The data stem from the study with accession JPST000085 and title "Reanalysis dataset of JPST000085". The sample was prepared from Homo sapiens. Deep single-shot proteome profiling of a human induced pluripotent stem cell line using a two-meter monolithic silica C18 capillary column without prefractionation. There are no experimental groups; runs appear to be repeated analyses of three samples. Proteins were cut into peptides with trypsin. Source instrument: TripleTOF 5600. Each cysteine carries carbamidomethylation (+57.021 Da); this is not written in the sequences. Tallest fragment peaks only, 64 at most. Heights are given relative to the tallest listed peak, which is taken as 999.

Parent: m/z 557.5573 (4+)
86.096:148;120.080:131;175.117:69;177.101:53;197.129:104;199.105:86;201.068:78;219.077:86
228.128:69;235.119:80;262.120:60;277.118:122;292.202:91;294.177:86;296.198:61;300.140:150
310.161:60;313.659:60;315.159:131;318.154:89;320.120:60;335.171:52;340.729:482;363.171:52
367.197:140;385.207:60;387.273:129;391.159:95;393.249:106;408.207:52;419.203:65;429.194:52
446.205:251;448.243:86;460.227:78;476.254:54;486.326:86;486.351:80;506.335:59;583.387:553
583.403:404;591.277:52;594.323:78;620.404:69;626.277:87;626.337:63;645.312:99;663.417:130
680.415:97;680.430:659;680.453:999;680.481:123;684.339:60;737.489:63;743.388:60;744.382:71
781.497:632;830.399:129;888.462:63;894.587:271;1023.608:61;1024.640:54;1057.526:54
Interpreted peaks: 680.453 y6, 781.497 y7, 583.387 y5, 340.729 y6²⁺, 894.587 y8, 446.205 b4, 300.140 b3-H2O, 86.096 immonium L/I, 120.080 immonium F, 663.417 y6-NH3, 387.273 y3, 830.399 b8, 277.118 int FE, 393.249 int PPVV, 197.129 int PV, 292.202 y5²⁺, 318.154 b3, 219.077 b2, 201.068 b2-H2O, 175.117 y1, 296.198 int PVV, 1023.608 y9, 385.207 int PTVS, 743.388 b7, 262.120 int GGF, 506.335 int PPVVL, 1057.526 b11
Hits: {"MSVQPTVSLGGFEITPPVVLR": "near certain"}
Mods: none
Elemental formula: C101H167N25O29S
Error: -3.6 ppm
Intensity explained: 59%
Cleavages seen: 13 of 20
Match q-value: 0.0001
From protein: Nucleophosmin (NPM1, P06748)
Location: 81-101
Organism: Homo sapiens